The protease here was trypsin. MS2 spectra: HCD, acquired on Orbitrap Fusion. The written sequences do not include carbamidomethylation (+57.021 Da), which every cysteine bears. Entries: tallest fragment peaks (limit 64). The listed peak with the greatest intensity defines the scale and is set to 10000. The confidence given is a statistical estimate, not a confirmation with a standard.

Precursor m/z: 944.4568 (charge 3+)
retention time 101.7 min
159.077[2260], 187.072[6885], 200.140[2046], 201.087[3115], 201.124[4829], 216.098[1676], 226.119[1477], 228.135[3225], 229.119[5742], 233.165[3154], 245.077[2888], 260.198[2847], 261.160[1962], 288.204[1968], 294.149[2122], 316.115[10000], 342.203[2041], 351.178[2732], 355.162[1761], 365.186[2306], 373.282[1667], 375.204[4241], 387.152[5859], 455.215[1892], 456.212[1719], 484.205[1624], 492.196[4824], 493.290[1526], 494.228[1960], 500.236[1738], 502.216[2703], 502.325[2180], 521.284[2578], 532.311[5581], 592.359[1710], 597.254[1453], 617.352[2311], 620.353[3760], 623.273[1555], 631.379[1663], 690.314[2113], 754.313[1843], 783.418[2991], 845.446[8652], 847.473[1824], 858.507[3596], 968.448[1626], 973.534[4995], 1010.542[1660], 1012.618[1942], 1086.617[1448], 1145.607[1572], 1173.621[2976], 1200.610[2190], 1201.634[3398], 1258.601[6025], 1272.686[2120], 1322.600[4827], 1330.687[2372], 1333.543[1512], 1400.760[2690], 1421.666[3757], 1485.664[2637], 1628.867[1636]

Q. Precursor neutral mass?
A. Subtract 1.00728 from the m/z and multiply the result by 3: 2830.349 Da.

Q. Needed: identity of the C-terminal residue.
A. Lysine [K].

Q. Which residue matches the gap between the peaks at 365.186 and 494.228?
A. Spacing 129.042 -> glutamate (E), residue mass 129.043.

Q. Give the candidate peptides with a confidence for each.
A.
1) ADEALNIGLVNHVYPQETLMEEAM[+15.9949]K 99%

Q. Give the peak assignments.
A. 294.15 = y2 | 365.19 = y3 | 494.23 = y4 | 623.27 = y5 | 754.31 = y6 | 968.45 = y8 | 1322.60 = y11 | 1485.66 = y12 | 187.07 = b2 | 316.12 = b3 | 387.15 = b4 | 500.24 = b5 | 690.31 = y6-CH4SO | 1258.60 = y11-CH4SO | 1421.67 = y12-CH4SO | 597.25 = b6-NH3 | 159.08 = a2 | 351.18 = VNH internal | 355.16 = PQE internal | 456.21 = PQET internal
Probable co-eluting peptide: DLLSQEDIDGGLVGGASLK (2+, m/z 943.99): 229.12 = b2 | 260.20 = y2 | 342.20 = b3 | 532.31 = y6 | 631.38 = y7 | 858.51 = y10 | 973.53 = y11 | 1086.62 = y12 | 1330.69 = y14